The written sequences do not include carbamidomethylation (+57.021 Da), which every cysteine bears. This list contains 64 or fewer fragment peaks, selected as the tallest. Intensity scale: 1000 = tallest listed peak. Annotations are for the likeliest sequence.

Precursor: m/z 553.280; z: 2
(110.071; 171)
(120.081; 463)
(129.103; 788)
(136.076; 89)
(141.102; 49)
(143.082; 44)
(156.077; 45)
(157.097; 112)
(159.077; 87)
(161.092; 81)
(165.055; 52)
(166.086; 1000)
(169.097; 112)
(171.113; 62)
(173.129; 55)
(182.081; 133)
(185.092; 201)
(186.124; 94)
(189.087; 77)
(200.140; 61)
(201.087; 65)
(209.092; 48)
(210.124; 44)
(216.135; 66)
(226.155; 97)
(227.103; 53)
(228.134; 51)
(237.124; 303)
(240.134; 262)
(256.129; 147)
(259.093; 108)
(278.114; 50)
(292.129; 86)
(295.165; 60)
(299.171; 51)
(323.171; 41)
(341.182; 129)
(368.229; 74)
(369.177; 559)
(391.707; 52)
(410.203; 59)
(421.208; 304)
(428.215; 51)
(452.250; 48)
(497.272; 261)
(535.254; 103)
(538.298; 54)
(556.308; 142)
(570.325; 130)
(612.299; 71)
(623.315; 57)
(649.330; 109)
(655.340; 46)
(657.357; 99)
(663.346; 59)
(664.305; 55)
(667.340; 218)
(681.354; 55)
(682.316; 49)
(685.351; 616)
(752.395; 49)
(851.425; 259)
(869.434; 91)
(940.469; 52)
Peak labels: y1+ +F at 166.086, y2+ +A at 237.124, y4+ +PS at 421.208, b2+ +TS at 189.087, b6+ at 556.308, b7+ +E at 685.351, b8++ +P at 391.707, b9+ +S at 869.434, b10+ +A at 940.469, b3-H2O+ at 299.171, b6-H2O+ at 538.298, b7-H2O+ at 667.340, b9-H2O+ at 851.425, a2+ at 161.092, a7+ at 657.357, int PA-CO at 141.102, int AA at 143.082, int PS-CO at 157.097, int SA at 159.077, int PA at 169.097, int PS at 185.092, int AE at 201.087, int EP-H2O at 209.092, int SK at 216.135, int KP at 226.155, int EP at 227.103, int PAA at 240.134, int PSA at 256.129, int KPAA at 368.229, int PAAE at 369.177, imm(F) at 120.081
Match: TSKPAAEPSAF
Assignment confidence: 99%
Modifications: none; Molecular formula: C49H76N12O17; Theoretical neutral mass: 1104.5451 Da; Share of listed intensity explained: 64%; Bonds covered: 6 of 10; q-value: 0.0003; Protein match: Succinate dehydrogenase [ubiquinone] iron-sulfur subunit, mitochondrial (sdhb-1, Q09545); Residues: 288-298; Precursor neutral mass: 1104.545 Da; Residues the ladder does not order: T1-S2, K3-A6

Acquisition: The sample was sourced from Caenorhabditis elegans. The digestion used chymotrypsin.